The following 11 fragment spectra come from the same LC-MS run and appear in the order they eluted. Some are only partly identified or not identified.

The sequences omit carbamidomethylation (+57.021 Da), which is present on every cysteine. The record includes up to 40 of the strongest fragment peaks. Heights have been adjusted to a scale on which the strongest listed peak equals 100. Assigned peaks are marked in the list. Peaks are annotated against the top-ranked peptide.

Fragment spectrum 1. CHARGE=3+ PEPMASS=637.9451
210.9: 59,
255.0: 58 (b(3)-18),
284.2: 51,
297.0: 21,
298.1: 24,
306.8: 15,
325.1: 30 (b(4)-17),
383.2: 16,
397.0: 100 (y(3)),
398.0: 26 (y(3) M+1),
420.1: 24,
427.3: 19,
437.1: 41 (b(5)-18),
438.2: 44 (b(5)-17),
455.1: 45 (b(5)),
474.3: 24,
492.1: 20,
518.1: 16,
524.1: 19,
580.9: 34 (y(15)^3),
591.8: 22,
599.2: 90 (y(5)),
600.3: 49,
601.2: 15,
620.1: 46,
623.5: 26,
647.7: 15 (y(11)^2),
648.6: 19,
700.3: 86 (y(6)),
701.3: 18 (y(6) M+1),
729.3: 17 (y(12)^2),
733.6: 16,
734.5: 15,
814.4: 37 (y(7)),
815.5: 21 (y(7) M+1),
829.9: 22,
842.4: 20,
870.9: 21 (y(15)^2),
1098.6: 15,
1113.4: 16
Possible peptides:
#1 GNTS[-18.0106]LYDHNNNTSDYSK (0.50)
#2 GNT[-18.0106]SLYDHNNNTSDYSK (0.35)
Protein's organism: Escherichia coli

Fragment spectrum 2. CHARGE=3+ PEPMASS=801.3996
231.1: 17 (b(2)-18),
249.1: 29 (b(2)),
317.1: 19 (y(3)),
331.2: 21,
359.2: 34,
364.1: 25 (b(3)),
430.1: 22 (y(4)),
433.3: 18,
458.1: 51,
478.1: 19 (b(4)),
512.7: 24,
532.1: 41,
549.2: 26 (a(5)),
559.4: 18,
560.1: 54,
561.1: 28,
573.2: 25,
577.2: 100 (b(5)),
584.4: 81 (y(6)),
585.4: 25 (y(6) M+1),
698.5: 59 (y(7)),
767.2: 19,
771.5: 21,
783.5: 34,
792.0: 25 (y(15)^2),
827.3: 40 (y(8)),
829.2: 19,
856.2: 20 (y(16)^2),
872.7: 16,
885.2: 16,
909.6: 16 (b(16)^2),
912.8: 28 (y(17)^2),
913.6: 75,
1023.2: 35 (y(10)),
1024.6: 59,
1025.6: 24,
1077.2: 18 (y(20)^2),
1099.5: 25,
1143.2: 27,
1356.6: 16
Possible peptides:
#1 FTDNVNQTQSDKPVENPGIAAR with an M+1 precursor (0.55)
#2 FTDNVN[+0.9840]QTQSDKPVENPGIAAR (0.25)

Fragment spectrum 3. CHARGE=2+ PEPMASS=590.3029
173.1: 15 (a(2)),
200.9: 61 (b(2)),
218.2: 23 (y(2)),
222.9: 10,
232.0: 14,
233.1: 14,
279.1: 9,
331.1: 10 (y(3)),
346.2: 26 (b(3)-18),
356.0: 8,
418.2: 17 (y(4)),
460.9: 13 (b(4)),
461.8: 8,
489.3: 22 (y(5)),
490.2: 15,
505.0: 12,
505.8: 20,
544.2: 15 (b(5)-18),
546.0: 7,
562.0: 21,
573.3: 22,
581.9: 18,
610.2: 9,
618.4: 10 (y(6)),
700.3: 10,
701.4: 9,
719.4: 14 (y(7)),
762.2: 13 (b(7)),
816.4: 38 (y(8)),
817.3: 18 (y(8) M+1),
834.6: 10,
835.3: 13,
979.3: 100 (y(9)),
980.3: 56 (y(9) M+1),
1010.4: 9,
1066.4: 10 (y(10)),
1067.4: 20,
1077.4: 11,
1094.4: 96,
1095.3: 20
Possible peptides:
#1 LSYD[-18.0106]TEASIAK (0.80)

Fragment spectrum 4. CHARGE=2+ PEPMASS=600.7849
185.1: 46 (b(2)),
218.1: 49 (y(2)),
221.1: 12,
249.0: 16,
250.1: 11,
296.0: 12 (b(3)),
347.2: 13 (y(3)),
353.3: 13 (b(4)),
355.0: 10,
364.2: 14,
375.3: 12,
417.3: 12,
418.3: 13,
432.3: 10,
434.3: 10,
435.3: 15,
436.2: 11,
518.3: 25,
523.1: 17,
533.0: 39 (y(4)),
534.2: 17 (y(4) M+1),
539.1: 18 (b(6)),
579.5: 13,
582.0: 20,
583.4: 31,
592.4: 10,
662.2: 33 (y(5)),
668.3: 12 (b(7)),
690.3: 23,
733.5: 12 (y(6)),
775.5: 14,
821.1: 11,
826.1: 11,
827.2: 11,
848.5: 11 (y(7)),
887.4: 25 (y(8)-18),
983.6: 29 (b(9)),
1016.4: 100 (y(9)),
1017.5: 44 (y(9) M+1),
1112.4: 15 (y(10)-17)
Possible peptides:
#1 ALE[-18.0106]GDAEWEAK (0.45)
#2 ALEGD[-18.0106]AEWEAK (0.40)
Protein's organism: Escherichia coli

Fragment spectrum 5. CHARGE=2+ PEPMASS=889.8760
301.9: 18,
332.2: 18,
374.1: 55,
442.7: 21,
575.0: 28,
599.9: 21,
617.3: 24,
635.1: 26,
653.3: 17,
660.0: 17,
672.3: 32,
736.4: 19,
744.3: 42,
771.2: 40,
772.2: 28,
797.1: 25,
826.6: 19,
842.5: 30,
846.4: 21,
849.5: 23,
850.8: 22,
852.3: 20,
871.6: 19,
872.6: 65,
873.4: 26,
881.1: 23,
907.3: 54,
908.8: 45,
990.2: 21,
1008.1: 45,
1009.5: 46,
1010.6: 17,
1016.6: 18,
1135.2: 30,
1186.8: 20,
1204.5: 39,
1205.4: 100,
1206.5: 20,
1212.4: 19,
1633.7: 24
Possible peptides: no confident match

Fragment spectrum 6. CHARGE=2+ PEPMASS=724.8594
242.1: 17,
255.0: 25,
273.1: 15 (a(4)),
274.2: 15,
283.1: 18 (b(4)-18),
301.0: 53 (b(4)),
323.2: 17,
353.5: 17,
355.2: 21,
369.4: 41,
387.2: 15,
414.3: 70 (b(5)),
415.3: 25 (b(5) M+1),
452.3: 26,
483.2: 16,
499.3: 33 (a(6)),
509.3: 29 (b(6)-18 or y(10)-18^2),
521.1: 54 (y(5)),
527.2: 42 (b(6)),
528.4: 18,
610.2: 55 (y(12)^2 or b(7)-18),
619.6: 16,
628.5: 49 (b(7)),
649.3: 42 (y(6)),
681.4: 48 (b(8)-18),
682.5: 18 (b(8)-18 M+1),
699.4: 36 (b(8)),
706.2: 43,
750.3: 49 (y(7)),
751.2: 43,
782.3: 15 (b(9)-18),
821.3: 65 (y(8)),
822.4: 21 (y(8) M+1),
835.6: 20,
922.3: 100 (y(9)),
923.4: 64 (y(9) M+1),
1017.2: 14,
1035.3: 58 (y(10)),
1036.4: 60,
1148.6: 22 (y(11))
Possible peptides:
#1 GDGAILTATQN[-17.0265]GYGK (0.65)

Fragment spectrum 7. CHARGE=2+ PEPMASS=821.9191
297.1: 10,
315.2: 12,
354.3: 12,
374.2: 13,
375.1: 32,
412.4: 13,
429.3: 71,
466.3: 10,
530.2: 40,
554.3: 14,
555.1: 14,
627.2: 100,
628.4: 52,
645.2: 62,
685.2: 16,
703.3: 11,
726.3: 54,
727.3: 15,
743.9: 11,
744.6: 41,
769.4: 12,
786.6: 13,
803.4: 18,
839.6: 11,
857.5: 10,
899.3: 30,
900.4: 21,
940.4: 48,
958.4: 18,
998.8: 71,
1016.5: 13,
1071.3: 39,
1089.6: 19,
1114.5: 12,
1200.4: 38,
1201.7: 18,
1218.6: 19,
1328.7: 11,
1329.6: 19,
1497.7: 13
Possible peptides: no confident match

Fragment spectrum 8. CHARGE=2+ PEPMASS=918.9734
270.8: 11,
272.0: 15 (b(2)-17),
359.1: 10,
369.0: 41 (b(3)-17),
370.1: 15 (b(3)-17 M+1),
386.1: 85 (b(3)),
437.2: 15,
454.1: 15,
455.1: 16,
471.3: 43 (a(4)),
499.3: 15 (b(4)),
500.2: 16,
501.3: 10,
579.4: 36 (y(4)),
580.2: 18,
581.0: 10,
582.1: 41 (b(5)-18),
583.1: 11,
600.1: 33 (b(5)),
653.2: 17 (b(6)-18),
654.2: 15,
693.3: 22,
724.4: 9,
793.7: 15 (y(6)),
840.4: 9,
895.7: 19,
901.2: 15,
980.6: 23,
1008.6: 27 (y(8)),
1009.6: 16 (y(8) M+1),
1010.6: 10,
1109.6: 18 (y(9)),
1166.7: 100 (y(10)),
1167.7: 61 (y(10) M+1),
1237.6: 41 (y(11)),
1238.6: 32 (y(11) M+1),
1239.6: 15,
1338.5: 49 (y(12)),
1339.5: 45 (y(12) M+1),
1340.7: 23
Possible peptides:
#1 CQN[-17.0265]ITAGTNTTLYLKR (0.50)
#2 CQ[-17.0265]NITAGTNTTLYLKR (0.25)

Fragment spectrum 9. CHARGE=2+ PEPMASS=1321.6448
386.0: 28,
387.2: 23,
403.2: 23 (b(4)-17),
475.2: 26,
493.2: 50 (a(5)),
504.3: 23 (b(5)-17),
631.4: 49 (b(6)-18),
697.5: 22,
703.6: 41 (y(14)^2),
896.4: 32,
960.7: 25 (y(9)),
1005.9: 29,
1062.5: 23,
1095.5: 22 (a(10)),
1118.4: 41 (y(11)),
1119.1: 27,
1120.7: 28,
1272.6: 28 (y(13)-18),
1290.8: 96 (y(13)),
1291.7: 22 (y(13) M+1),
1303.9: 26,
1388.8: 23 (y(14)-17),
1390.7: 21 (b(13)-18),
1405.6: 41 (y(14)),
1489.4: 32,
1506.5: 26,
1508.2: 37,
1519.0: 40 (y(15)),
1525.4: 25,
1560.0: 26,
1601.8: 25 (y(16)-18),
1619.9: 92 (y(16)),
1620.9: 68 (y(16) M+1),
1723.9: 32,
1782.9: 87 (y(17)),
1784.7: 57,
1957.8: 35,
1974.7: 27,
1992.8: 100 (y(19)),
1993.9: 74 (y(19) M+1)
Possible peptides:
#1 QFSGTQPLYTLDGDGTLTNNQSGVK with an M+1 precursor (0.75)
#2 QFSGTQ[+0.9840]PLYTLDGDGTLTNNQSGVK (0.05)
Protein's organism: Escherichia coli

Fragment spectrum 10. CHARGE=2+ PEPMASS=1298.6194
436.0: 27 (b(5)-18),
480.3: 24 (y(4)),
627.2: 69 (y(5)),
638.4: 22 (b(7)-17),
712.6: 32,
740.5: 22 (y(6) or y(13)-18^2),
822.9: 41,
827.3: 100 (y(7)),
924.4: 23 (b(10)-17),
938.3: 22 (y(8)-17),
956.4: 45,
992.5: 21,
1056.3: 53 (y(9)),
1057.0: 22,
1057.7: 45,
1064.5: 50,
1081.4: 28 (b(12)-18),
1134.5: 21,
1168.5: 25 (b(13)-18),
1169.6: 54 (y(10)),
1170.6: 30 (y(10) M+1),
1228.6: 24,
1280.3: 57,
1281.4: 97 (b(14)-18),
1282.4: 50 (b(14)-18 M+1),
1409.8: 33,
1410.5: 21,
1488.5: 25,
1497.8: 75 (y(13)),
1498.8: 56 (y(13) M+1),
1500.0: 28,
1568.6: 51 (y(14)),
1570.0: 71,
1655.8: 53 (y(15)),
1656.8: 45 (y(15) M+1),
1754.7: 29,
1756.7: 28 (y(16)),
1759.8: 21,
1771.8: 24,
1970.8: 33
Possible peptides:
#1 DAN[-17.0265]GINSNATSASLQLTQSIFDMSK (0.20)
#2 DANGIN[-17.0265]SNATSASLQLTQSIFDMSK (0.10)
#3 DANGINSN[-17.0265]ATSASLQLTQSIFDMSK (0.05)

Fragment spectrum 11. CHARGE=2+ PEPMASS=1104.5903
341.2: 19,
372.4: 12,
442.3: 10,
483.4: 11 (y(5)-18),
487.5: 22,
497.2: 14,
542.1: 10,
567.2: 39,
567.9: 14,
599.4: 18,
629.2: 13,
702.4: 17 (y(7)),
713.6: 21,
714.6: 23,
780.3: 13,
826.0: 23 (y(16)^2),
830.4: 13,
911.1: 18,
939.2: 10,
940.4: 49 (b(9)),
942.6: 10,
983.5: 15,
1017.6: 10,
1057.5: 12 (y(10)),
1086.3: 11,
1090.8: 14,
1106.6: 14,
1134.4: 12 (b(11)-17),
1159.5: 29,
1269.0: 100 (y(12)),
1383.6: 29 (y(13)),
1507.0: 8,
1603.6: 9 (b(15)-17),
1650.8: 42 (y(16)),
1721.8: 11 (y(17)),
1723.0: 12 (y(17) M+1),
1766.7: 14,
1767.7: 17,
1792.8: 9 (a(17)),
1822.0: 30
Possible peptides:
#1 EMLIAD[-18.0106]GIDPNELLNSLAAVK (0.35)

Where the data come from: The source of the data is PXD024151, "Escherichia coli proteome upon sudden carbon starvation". The sample was sourced from Escherichia coli. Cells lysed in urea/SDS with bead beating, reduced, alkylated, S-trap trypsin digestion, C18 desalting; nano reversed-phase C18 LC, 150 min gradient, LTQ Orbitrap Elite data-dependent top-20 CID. Sample details: material: cells. Digestion protease: trypsin. MS instrument: LTQ Orbitrap Elite | fragmentation: CID. Expect fragment mass errors of up to 0.5 m/z.